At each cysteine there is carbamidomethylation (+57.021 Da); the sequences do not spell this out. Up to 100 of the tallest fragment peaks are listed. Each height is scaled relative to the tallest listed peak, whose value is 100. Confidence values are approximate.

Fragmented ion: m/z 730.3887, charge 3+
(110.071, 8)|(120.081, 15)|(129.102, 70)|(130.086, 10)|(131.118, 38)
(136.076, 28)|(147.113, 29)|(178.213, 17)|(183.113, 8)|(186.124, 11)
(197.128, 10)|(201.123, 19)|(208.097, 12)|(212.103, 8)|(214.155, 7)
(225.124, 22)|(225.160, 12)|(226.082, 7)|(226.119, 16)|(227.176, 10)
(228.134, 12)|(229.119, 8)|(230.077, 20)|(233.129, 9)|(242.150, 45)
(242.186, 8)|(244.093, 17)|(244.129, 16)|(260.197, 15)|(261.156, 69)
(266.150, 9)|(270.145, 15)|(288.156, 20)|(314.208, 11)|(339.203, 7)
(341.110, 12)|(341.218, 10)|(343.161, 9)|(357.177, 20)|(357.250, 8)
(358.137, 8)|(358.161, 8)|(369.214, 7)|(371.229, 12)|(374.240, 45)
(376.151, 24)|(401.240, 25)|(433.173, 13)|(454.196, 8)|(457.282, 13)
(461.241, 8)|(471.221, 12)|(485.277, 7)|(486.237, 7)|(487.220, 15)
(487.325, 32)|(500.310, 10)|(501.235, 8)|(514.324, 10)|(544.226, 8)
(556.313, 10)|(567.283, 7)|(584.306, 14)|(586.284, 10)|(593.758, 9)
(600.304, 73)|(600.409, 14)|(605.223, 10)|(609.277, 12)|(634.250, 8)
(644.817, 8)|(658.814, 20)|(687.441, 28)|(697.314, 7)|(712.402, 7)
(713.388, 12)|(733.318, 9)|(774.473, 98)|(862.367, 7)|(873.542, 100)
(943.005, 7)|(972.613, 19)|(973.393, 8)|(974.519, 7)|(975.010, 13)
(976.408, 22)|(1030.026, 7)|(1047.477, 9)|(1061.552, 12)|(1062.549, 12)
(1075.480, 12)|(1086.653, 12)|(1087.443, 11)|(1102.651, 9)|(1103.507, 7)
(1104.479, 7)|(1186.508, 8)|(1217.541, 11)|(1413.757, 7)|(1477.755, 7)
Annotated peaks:
y_1 +K	147.113
y_2 +N	261.156
y_3 +L	374.240
y_4 +L	487.325
y_5 +L	600.409
y_6 +S	687.441
y_7 +S	774.473
y_8 +V	873.542
y_9 +V	972.613
y_10 +N	1086.653
y_13 +DM[+15.9949]E	1477.755
b_2 +IQ	242.150
b_3 +D	357.177
b_4 +N	471.221
b_5 +L	584.306
b_6 +K	712.402
b_9 +DM[+15.9949]E	1103.507
b_10 +N	1217.541
b_10 2+	609.277
b_11 2+ +V	658.814
y_1-H2O	129.102
y_1-NH3	130.086
y_2-NH3	244.129
y_13-CH4SO	1413.757
y_18-NH3 2+	1030.026
b_2-NH3	225.124
b_4-NH3	454.196
b_5-NH3	567.283
a_2	214.155
a_5	556.313
internal SL-H2O	183.113
internal SL	201.123
internal LL	227.176
internal NL	228.134
internal DN	230.077
internal LK	242.186
internal QD	244.093
internal SSL-H2O	270.145
internal SSL	288.156
internal SLL	314.208
internal LLN	341.218
internal DNL	343.161
internal QDN	358.137
internal SSLL	401.240
Candidates, best first:
- IQDNLKDM[+15.9949]ENVVSSLLLNK, 99%
Formula: C93H161N25O33S
Calculated monoisotopic mass: 2188.1409 Da
Error: +1.5 ppm
Explained intensity: 58%
Residues whose order the peaks leave open: I1-Q2, D7-E9

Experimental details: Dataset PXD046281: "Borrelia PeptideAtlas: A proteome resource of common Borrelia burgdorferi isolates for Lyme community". Species: Borreliella burgdorferi. Experimental condition: run type: fraction series; strain: B31-5A4; extract: total proteome, high pH reversed-phase fractionation; fraction: fraction 11.